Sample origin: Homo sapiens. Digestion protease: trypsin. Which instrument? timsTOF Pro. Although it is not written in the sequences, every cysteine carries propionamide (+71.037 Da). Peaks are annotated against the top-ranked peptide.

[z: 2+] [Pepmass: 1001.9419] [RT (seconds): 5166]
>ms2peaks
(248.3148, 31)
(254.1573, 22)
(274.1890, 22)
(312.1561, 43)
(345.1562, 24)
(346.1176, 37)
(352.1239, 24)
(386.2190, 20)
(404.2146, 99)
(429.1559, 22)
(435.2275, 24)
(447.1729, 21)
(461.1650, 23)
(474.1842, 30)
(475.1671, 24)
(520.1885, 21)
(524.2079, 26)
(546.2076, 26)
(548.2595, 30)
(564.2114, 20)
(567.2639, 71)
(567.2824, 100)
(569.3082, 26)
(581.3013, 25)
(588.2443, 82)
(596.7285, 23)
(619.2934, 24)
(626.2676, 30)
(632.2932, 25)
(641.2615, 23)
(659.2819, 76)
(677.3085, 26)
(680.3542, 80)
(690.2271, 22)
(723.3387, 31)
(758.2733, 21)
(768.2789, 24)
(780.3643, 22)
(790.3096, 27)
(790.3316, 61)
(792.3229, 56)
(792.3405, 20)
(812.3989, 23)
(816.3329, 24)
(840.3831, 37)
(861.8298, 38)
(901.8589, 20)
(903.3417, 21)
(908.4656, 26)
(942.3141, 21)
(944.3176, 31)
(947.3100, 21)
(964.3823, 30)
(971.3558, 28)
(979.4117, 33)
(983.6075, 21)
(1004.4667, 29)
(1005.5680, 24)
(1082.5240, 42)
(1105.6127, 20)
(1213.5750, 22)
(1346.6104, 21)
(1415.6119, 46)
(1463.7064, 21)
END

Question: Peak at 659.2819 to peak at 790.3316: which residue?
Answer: The peaks are 131.0497 apart, matching methionine (M) with residue mass 131.0405.

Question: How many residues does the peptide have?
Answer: Residue count: 18.

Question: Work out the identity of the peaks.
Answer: 404.2146 y4; 567.2824 y5 +Y; 680.3542 y6 +I; 908.4656 y8 +DI; 1082.5240 y9 +C; 1213.5750 y10 +M; 1415.6119 y12 +AM; 346.1176 b4; 475.1671 b5 +E; 588.2443 b6 +L; 659.2819 b7 +A; 790.3316 b8 +M; 641.2615 b7-H2O; 903.3417 b9-H2O

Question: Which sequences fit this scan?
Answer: GGGCELAMMCDIIYAGEK
Match probability: 99%

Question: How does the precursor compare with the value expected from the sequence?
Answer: Since the calculated m/z is 1001.9407, the error works out to +1.2 ppm.

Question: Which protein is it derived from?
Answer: Enoyl-CoA hydratase, mitochondrial (ECHS1, P30084), residues 140 to 157.